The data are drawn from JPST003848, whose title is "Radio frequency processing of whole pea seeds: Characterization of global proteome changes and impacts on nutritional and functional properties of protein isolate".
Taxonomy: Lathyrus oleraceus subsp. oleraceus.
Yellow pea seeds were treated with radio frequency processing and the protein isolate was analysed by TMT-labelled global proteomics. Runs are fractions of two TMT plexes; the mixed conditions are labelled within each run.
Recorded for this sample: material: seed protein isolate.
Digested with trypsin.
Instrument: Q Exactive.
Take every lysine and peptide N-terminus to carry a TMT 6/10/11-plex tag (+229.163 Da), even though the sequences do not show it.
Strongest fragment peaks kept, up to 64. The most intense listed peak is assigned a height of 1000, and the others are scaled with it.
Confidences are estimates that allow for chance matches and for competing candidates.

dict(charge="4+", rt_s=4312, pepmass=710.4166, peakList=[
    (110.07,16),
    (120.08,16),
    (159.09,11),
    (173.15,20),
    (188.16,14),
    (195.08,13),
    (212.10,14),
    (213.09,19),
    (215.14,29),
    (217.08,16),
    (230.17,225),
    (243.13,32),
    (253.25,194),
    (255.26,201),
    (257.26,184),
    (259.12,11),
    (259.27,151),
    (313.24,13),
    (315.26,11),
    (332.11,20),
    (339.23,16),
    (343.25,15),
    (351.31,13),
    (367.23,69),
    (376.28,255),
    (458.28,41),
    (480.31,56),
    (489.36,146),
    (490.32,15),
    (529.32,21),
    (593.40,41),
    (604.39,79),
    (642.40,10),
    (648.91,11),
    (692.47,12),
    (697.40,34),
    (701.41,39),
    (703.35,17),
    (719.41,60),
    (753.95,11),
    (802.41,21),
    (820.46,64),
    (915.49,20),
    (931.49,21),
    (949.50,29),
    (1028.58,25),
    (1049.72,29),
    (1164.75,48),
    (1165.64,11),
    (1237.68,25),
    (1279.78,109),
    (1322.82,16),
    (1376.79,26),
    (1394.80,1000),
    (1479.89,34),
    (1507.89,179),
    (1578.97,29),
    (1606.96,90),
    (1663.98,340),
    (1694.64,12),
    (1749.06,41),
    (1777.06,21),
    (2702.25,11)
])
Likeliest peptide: HLIVKDDDIVGILETDDIK
Confidence in the match: very strong, 99%
Chemical formula: C119[13C]12H219N26[15N]3O39; Precursor mass error: +0.5 ppm; Explained intensity: 72%; Bonds covered: 18 of 18; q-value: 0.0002; Source protein: 20 kDa chaperonin, chloroplastic (KIW84_013778, A0A9D5GY82); Precursor neutral mass: 2837.637 Da
Assigned peaks: 110.07 is imm(H), 215.14 is internal-LE-CO, 217.08 is internal-TD, 230.17 is whole tag, 243.13 is internal-LE, 332.11 is internal-TDD, 339.23 is a1+, 367.23 is b1+, 376.28 is y1+, 480.31 is b2+, 489.36 is y2+, 593.40 is b3+, 604.39 is y3+, 692.47 is b4+, 703.35 is internal-KDDD, 719.41 is y4+, 820.46 is y5+, 931.49 is y6-H2O+, 949.50 is y6+, 1049.72 is b5+, 1164.75 is b6+, 1279.78 is b7+, 1376.79 is b8-H2O+, 1394.80 is b8+, 1479.89 is a9+, 1507.89 is b9+, 1578.97 is a10+, 1606.96 is b10+, 1663.98 is b11+, 1749.06 is a12+, 1777.06 is b12+